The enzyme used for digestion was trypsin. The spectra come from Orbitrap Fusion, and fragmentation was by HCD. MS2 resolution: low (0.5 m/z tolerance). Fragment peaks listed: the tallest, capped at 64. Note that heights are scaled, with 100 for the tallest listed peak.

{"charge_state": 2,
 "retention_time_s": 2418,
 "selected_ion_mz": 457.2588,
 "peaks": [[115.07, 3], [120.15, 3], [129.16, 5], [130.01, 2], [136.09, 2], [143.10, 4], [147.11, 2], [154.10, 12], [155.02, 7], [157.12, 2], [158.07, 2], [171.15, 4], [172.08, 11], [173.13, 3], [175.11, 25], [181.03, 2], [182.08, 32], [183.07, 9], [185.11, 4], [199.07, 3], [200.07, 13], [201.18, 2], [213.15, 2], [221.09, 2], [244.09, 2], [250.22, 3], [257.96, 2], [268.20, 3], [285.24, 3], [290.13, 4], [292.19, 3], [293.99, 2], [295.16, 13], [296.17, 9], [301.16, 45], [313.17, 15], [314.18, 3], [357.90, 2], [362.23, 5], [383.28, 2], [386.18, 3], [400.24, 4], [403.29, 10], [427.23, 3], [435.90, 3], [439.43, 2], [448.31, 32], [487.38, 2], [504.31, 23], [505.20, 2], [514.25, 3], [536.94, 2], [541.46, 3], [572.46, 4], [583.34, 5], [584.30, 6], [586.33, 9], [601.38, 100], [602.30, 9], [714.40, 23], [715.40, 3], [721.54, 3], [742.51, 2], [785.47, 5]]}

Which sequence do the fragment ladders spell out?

A precursor at m/z 457.2588 with charge 2+ means a neutral mass of 912.503 Da.

From a start of water plus a proton (19.018), the y ions read from the C-terminal end:
y1 175.11: +156.09 = R
y2 290.13: +115.02 = D
y3 403.29: +113.16 = L/I
y4 504.31: +101.02 = T
y5 601.38: +97.07 = P
y6 714.40: +113.02 = L/I
y7 785.47: +71.07 = A
From the end of the y ladder to the whole peptide (MH+): 128.04 = K/Q

Take a proton (1.007) as the start and read the b series from the N-terminus:
b2 200.07: +199.06 = a gap that fits A + K/Q (order open)
b3 313.17: +113.10 = L/I

QALPTLDR, calculated mass 912.503 Da, is the peptide that was matched. Caveat: nothing in these steps tells L from I or K from Q.

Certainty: 99%
Ion assignments: y5+ (601.38), y5++ (301.16), b2-H2O+ (182.08), precursor-H2O++ (448.31), y1+ (175.11), y6+ (714.40), y4+ (504.31), b3+ (313.17), b2+ (200.07), b3-H2O+ (295.16), a2+ (172.08), y3+ (403.29), y5+ isotope (602.30), y5-NH3+ (584.30), y5-H2O+ (583.34), y7+ (785.47), y2+ (290.13), y3-NH3+ (386.18), a3+ (285.24), y6+ isotope (715.40), y1-NH3+ (158.07), y4+ isotope (505.20)